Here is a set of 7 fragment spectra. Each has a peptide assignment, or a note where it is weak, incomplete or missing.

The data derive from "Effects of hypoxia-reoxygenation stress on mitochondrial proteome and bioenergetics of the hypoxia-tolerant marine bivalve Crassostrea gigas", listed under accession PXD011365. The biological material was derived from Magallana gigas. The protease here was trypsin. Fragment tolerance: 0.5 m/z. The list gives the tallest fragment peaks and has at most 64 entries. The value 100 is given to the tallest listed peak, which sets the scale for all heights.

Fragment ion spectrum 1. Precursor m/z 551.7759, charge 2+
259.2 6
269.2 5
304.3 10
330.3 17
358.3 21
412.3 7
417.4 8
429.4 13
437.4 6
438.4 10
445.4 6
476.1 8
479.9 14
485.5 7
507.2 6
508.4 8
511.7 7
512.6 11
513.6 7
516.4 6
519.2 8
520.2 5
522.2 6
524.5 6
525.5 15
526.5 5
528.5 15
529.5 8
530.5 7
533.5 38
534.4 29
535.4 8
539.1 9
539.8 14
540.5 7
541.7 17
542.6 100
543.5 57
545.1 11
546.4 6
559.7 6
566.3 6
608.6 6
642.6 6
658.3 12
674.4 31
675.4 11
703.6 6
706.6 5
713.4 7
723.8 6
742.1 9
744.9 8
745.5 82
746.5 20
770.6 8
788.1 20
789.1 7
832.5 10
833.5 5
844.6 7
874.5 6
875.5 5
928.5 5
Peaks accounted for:
304.3,y2
417.4,y3
546.4,y4
674.4,y5
745.5,y6
844.6,y7
479.9,y8^2
259.2,b3
358.3,b4
429.4,b5
928.5,b9
528.5,y4-H2O
412.3,b5-NH3
540.5,b6-NH3
330.3,a4
542.6,precursor-H2O^2
675.4,y5 iso1
746.5,y6 iso1
Proposed peptide: GSNVAQELER, 0.95
Modifications: none
Theoretical neutral mass: 1101.5415 Da
Mass error: -3.8 ppm
Intensity explained: 45%

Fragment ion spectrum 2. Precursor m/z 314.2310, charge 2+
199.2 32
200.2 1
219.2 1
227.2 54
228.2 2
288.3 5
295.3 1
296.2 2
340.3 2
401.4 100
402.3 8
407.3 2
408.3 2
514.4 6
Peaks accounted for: none made
Proposed peptide: no peptide assigned

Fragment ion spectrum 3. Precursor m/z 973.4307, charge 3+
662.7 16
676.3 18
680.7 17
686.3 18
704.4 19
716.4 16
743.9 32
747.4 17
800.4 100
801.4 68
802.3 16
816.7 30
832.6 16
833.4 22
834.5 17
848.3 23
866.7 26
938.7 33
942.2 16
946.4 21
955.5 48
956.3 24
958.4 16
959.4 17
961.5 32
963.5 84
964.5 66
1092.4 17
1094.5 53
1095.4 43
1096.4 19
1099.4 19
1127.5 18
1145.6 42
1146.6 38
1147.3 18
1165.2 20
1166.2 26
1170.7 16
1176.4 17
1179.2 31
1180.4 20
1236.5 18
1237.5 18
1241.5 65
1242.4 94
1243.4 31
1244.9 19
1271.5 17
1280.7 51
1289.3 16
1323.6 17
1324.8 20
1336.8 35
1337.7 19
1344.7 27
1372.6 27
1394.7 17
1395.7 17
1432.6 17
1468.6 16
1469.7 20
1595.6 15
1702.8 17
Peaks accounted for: none made
Proposed peptide: unknown

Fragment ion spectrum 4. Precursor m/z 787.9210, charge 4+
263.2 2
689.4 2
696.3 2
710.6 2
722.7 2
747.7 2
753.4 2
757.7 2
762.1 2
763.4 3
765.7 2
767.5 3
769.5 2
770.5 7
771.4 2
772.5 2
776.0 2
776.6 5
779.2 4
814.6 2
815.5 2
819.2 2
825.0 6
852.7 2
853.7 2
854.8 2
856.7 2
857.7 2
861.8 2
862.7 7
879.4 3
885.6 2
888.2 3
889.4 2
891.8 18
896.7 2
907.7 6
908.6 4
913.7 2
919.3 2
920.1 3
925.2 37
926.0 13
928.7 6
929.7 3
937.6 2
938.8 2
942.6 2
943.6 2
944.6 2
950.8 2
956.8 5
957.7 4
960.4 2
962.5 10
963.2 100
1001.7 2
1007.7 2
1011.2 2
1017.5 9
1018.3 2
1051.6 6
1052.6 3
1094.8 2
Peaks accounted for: none made
Proposed peptide: not identified

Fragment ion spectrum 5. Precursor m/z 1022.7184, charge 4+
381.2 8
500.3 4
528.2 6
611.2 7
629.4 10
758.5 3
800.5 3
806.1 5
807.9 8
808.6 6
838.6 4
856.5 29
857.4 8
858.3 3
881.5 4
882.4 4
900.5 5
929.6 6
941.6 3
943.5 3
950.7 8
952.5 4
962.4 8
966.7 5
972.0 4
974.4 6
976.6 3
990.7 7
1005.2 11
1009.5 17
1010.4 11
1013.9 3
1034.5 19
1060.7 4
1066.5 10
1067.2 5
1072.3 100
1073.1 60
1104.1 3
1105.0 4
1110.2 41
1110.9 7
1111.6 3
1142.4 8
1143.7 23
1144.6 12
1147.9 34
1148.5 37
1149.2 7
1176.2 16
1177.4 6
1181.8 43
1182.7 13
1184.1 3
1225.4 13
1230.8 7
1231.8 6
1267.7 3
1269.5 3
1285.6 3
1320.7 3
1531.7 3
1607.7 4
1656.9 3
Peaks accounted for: none made
Proposed peptide: unassigned

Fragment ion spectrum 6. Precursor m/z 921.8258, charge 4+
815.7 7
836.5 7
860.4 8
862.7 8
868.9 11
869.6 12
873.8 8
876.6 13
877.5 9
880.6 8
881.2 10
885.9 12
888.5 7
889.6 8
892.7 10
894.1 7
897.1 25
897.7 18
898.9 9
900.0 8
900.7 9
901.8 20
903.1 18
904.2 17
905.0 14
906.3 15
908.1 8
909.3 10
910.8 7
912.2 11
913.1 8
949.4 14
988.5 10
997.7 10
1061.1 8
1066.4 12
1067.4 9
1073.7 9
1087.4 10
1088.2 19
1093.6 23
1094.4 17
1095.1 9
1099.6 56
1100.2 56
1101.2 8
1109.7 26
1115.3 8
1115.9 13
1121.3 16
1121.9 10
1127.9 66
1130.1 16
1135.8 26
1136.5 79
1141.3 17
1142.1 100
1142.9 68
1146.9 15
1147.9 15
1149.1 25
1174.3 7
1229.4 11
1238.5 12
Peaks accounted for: none made
Proposed peptide: unknown

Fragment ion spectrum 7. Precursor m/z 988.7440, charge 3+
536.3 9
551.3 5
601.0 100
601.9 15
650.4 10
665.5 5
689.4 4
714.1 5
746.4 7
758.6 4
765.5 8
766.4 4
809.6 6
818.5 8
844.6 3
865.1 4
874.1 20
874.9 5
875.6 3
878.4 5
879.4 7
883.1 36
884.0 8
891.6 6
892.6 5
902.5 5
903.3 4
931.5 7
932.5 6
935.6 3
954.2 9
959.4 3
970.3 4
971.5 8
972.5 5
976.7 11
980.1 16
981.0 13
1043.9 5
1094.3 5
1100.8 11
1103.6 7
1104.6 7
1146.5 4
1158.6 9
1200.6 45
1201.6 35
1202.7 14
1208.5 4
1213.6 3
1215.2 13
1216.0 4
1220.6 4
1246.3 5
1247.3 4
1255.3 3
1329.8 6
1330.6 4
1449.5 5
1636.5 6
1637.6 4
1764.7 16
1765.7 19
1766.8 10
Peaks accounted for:
536.3,y4
650.4,y5
765.5,y6
878.4,y7
1103.6,y9
1200.6,y10
601.0,y10^2
1329.8,y11
665.5,y11^2
758.6,y12^2
1449.5,b12
818.5,b13^2
1764.7,b14
883.1,b14^2
931.5,b15^2
980.1,b16^2
1043.9,b17^2
1100.8,b18^2
1215.2,b20^2
874.1,b14-H2O^2
766.4,y6 iso1
1201.6,y10 iso1
1330.6,y11 iso1
1765.7,b14 iso1
Proposed peptide: KPDDWDDEM(ox)DGEWEPPQIDNPEYK, 0.90
Modifications: oxidation on M9
Theoretical neutral mass: 2963.2080 Da
Mass error: +0.7 ppm
Intensity explained: 62%